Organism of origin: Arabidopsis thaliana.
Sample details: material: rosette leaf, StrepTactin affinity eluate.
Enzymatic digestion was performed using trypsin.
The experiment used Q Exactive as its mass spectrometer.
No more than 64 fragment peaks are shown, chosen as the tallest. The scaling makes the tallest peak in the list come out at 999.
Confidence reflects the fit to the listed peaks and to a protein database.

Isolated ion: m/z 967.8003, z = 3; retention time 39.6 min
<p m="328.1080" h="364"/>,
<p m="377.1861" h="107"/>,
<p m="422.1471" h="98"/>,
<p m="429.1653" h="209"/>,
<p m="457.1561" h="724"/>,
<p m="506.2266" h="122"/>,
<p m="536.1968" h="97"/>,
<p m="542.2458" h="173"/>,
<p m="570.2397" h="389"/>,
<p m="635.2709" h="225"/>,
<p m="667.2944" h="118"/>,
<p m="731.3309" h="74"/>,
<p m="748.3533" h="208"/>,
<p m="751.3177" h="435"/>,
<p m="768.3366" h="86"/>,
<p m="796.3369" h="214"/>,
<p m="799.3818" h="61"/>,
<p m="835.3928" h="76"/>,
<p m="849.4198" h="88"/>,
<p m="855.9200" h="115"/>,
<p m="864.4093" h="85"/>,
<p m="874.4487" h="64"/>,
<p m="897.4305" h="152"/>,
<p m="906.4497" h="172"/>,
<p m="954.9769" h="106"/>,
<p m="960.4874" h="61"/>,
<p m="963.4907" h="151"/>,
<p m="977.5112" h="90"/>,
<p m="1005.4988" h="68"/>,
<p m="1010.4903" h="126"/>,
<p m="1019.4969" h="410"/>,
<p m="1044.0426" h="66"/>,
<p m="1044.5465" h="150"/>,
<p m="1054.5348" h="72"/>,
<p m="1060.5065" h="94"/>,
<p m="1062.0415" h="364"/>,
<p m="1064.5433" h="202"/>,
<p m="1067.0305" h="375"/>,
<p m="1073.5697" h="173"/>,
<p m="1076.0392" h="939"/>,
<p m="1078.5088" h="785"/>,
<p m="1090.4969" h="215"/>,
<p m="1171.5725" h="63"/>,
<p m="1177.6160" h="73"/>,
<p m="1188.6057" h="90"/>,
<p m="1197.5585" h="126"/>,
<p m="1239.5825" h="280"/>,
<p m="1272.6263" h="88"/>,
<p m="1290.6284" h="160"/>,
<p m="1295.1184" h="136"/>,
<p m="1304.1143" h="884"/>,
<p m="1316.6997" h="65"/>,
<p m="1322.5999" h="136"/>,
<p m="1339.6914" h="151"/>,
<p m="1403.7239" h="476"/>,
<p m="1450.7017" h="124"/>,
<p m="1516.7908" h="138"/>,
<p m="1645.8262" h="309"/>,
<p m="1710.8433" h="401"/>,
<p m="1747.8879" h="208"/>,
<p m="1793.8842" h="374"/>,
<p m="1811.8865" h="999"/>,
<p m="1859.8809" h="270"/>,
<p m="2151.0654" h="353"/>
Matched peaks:
mz,ion
1811.8865,b15
1076.0392,b18^2+
1304.1143,b22^2+
1078.5088,b9
457.1561,int PDDE
751.3177,y6
1019.4969,b17^2+
1710.8433,b14
570.2397,int PDDEI
1067.0305,b18-H2O^2+
1793.8842,b15-H2O
2151.0654,b18
1239.5825,b21^2+
635.2709,b5
1090.4969,y9
1747.8879,b15-CH4SO
748.3533,b6
906.4497,b15^2+
963.4907,b8
1322.5999,b11
1295.1184,b22-H2O^2+
1010.4903,b17-H2O^2+
1450.7017,b12
506.2266,b4
667.2944,int PEIPDD
855.9200,b14^2+
377.1861,b3
954.9769,b16^2+
536.1968,int NYEE
1060.5065,b9-H2O
864.4093,y7
835.3928,b7
731.3309,b6-NH3
799.3818,b13^2+
Leading candidate: VNYEEISKDPM[Oxidation]KFLTPEIPDDEIY
Chance of being right: 0.99
PTMs: oxidation on M11
Calculated mass: 2900.3678 Da
Matched intensity: 68%
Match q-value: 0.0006
Neutral mass: 2900.379 Da
Residues whose order the peaks leave open: V1-Y3, P10-M11, P19-D21, I23-Y24